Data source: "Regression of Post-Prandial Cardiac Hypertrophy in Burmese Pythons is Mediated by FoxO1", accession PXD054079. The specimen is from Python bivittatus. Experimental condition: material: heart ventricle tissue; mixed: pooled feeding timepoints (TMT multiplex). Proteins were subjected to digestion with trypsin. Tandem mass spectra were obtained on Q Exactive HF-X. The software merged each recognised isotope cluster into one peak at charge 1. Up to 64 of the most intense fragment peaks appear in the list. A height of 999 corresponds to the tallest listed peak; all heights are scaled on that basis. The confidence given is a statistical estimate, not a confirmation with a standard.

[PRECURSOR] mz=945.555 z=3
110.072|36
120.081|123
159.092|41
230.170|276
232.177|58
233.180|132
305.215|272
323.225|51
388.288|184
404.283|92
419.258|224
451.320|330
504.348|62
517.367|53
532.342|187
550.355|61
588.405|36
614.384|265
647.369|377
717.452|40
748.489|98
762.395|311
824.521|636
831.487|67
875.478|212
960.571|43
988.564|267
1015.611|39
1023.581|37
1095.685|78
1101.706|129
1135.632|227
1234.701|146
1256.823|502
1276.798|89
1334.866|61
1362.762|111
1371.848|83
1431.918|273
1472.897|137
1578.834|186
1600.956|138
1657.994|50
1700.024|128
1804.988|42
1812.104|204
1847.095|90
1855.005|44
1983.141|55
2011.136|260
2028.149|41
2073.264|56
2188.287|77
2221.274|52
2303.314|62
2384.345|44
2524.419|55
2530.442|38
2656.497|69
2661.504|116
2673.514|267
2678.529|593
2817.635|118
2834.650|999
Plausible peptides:
1. [TMTpro]-NLN[Deamidated]DLLFVQTDK[TMTpro]PIYK[TMTpro] (high)
PTMs: a TMTpro tag on the N-terminus, deamidation on N3, a TMTpro tag on K12 and a TMTpro tag on K16; Elemental formula: C113[13C]21H215N23[15N]6O36; Monoisotopic mass: 2833.6411 Da; Cleavages seen: 14 of 15; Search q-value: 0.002; Organism: Python bivittatus
Identified fragments:
120.081: immonium F
305.215: whole tag
419.258: b1
451.320: y1
504.348: a2
532.342: b2
614.384: y2
647.369: b3
762.395: b4
824.521: y4
875.478: b5
960.571: a6
988.564: b6
1135.632: b7
1234.701: b8
1256.823: y5
1362.762: b9
1371.848: y6
1472.897: y7
1578.834: b11
1600.956: y8
1700.024: y9
1847.095: y10
1983.141: a12
2011.136: b12
2073.264: y12
2188.287: y13
2221.274: b14
2303.314: y14
2384.345: b15
2834.650: precursor